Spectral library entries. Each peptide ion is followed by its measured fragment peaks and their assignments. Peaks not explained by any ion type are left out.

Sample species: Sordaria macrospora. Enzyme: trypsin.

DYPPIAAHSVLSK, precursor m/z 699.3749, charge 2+
(1119.65,3252) y11
(1022.60,8423) y10
(1004.58,557) y10-H2O
(925.54,1786) y9
(812.46,2942) y8
(741.42,1288) y7
(670.39,1067) y6
(587.33,366) int PPIAAH
(560.33,10000) y11++
(533.33,1047) y5
(511.80,2053) y10++
(379.23,372) int PPIA
(376.15,349) b3
(347.23,948) y3
(308.20,928) int PPI
(282.18,253) int PIA
(279.10,1744) b2
(251.10,4580) a2
(234.14,2654) y2
(216.13,269) y2-H2O
(147.11,1901) y1
(136.08,3938) immonium Y
(130.09,711) y1-NH3
(129.10,1219) y1-H2O
(110.07,313) immonium H
Posterior probability: 0.99

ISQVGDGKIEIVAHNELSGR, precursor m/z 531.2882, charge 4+
(1904.99,6143) y18-NH3
(1793.96,5049) y17
(1694.89,10000) y16
(1522.83,1556) y14
(1337.71,4050) y12
(1224.63,4780) y11
(1095.59,3574) y10
(1027.54,412) b10
(982.51,4915) y9
(897.49,840) y17++
(883.44,7432) y8
(812.40,8892) y7
(761.92,577) y14++
(675.34,6846) y6
(604.31,398) y11-NH3++
(600.30,569) b6
(561.30,1765) y5
(432.26,1710) y4
(356.22,478) int IEI
(329.18,335) b3
(319.17,1241) y3
(315.17,798) int SQV
(311.17,1160) b3-H2O
(243.13,1083) int IE
(216.10,4897) int SQ
(215.14,487) int IE-CO
(209.10,585) int AH
(201.12,1273) b2
(183.11,1298) b2-H2O
(175.12,428) y1
(173.13,2012) a2
Posterior probability: 0.99

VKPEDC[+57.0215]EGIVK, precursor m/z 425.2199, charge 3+
(1046.49,2871) y9
(1028.47,612) b9
(949.43,1382) y8
(931.42,363) y8-H2O
(915.39,197) b8
(820.39,980) y7
(705.36,648) y6
(688.22,439) int PEDC[+57.0215]EG
(631.20,431) int PEDC[+57.0215]E
(587.79,1177) y10++
(579.28,425) y10-NH3++
(578.78,262) y10-H2O++
(545.33,1213) y5
(527.32,464) y5-H2O
(514.74,184) b9++
(502.16,468) int PEDC[+57.0215]
(470.22,467) int KPED
(416.29,3079) y4
(399.23,160) int EGIV
(359.27,208) y3
(347.10,212) int C[+57.0215]EG
(342.13,1901) int PED
(300.15,216) int EGI
(290.08,248) int C[+57.0215]E
(246.18,2322) y2
(228.17,1091) b2
(227.10,945) int PE
(226.15,628) int KP
(211.14,375) b2-NH3
(199.11,969) int PE-CO
(187.07,614) int EG
(171.11,404) int GI
(159.08,760) int EG-CO
(147.11,2927) y1
(143.12,336) int GI-CO
(133.04,586) immonium C(cam)
(130.09,1711) y1-NH3
(129.10,10000) y1-H2O
(102.06,1149) immonium E
Posterior probability: 0.99